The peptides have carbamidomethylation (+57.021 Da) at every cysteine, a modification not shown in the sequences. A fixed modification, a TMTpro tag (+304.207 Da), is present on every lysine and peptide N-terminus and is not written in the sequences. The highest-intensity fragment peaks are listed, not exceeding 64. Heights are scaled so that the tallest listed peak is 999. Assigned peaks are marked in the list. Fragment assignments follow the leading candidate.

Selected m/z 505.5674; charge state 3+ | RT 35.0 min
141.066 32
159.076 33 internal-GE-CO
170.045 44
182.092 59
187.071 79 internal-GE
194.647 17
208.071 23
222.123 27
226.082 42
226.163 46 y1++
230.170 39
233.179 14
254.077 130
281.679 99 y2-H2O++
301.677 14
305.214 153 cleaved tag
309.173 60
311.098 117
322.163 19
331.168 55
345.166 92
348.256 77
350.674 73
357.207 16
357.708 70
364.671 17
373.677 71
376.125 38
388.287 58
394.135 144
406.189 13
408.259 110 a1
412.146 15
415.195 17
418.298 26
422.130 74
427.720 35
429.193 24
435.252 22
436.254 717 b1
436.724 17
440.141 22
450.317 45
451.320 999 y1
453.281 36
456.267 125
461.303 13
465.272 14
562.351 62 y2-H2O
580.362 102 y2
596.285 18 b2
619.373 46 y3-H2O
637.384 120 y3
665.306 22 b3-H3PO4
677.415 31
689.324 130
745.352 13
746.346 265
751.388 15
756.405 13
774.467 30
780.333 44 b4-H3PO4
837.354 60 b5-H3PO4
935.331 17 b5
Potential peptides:
1. MCS[Phospho]DGEK - 99%
Mods: phosphorylation on S3
Chemical formula: C46[13C]14H102N11[15N]4O23PS2
Monoisotopic mass: 1513.6803 Da
Protein match: DNA repair protein complementing XP-C cells (XPC, Q01831)
Position in protein: 513-519
Taxon: Homo sapiens
Residues the ladder does not order: S3-D4

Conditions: Taxonomy: Homo sapiens. Recorded for this sample: run type: fraction series; extract: Fe-NTA phosphopeptide enrichment; fraction: 4. The protease here was trypsin. Instrument = Orbitrap Ascend; fragmentation = HCD.